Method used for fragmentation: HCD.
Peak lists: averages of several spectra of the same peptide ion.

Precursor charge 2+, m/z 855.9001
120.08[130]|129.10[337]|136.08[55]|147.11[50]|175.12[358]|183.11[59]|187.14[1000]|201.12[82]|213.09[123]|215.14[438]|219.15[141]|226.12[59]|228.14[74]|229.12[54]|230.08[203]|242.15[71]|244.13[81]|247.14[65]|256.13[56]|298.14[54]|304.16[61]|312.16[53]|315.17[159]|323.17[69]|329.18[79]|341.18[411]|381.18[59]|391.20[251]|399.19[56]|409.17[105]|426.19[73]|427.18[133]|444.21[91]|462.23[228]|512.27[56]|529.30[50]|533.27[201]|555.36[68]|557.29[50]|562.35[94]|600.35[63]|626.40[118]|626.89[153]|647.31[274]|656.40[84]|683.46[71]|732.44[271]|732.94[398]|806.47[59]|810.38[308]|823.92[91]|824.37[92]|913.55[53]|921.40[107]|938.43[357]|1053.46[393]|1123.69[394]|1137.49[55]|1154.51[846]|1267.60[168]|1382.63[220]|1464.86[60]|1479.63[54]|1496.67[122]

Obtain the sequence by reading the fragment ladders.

For precursor m/z 855.9001 and charge 2+: neutral mass 1709.786 Da.

Here is the y series, read from the C-terminus and starting from water plus a proton (19.018):
y1 175.12: +156.10 = R
y2 304.16: +129.04 = E
y3 391.20: +87.04 = S
y4 462.23: +71.03 = A
y5 533.27: +71.04 = A
y6 647.31: +114.04 = N
y7 810.38: +163.07 = Y
y8 938.43: +128.05 = Q
y9 1053.46: +115.03 = D
y10 1154.51: +101.05 = T
y11 1267.60: +113.09 = L/I
y12 1382.63: +115.03 = a gap consistent with D
y13 1496.67: +114.04 = N
Final y -> MH+: 214.12 = possibly L/I + T

b ions: N-terminus first, starting mass one proton (1.007):
b2 215.14: +214.13 = possibly L/I + T
b3 329.18: +114.04 = N
b4 444.21: +115.03 = a gap consistent with D
b5 557.29: +113.08 = L/I

From these steps alone: [214.13 Da]N[115.03 Da]LTDQYNAASER. Any L could be I.

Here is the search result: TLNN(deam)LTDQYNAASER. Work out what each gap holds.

TL weighs 214.132, for the gap of 214.13.
N(deam) weighs 115.027, for the gap of 115.03.
Total: 1709.786 Da calculated, 1709.786 Da from the precursor.

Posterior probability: 0.98
Peak assignments: 175.12 y1, 304.16 y2, 391.20 y3, 462.23 y4, 533.27 y5, 647.31 y6, 810.38 y7, 938.43 y8, 1053.46 y9, 1154.51 y10, 1267.60 y11, 1382.63 y12, 1496.67 y13, 215.14 b2, 329.18 b3, 444.21 b4, 557.29 b5, 921.40 y8-NH3, 1137.49 y10-NH3, 1479.63 y13-NH3, 312.16 b3-NH3, 427.18 b4-NH3, 187.14 a2, 529.30 a5, 201.12 int(N(deam)L-CO), 228.14 int(LN), 229.12 int(N(deam)L), 230.08 int(NN(deam)), 136.08 imm. Y